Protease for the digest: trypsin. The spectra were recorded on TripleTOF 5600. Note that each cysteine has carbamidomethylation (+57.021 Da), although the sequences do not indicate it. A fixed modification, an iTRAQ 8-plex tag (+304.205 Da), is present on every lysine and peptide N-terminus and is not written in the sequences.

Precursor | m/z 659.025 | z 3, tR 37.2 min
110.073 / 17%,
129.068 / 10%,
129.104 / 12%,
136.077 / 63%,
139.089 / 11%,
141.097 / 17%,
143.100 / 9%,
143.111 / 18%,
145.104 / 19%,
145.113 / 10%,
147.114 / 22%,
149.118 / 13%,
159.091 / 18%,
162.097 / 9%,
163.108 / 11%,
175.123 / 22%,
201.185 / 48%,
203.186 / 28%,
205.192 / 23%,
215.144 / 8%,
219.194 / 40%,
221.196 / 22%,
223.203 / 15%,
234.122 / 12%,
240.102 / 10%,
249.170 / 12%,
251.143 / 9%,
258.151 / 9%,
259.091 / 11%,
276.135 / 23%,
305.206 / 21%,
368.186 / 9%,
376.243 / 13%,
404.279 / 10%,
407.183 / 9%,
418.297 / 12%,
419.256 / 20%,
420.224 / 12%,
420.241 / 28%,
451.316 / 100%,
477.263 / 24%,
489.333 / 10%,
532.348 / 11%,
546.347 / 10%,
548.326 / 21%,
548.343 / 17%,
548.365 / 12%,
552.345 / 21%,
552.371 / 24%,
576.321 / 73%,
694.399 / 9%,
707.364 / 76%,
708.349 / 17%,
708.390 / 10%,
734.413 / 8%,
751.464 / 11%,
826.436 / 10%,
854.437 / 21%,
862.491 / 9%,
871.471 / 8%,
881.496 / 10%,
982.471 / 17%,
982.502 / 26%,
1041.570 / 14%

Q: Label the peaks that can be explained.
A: 420.241 is b1+ | 451.316 is y1+ | 477.263 is b2+ | 548.343 is a3+ | 552.371 is y2+ | 576.321 is b3+ | 707.364 is b4+ | 751.464 is y4+ | 854.437 is b5+ | 862.491 is y5-H2O+ | 982.502 is b6+

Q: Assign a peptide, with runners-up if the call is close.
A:
- DGVMFQIEQATK (prob. 0.99)

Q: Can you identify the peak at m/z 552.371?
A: The ion y2+ gives the peak at m/z 552.371; it corresponds to the last 2 residues (TK), charge 1+.

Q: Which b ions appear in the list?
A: b1, b2, b3, b4, b5 and b6.